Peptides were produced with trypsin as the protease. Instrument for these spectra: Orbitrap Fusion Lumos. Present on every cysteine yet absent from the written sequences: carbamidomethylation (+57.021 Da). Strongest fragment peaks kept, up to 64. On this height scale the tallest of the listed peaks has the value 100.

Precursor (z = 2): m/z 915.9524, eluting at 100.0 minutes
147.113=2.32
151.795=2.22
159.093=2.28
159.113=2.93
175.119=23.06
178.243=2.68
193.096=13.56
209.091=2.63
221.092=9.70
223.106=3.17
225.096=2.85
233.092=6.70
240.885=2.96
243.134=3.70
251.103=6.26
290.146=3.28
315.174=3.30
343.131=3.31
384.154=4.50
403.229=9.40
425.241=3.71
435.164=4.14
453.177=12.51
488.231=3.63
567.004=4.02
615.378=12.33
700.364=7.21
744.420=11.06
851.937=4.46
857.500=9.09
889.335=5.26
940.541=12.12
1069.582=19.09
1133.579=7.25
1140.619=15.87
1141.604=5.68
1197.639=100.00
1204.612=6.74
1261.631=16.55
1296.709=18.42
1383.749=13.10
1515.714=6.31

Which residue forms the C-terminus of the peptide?
R (arginine).

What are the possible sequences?
GYYSVGAEM(+15.99)IELVLDR
Certainty: 0.99

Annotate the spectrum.
175.119 → y1
290.146 → y2
403.229 → y3
615.378 → y5
744.420 → y6
857.500 → y7
1133.579 → y9
1204.612 → y10
1261.631 → y11
221.092 → b2
384.154 → b3
940.541 → y8-CH4SO
1069.582 → y9-CH4SO
1140.619 → y10-CH4SO
1197.639 → y11-CH4SO
1296.709 → y12-CH4SO
453.177 → b4-H2O
193.096 → a2

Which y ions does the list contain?
y1, y2, y3, y5, y6, y7, y9, y10 and y11.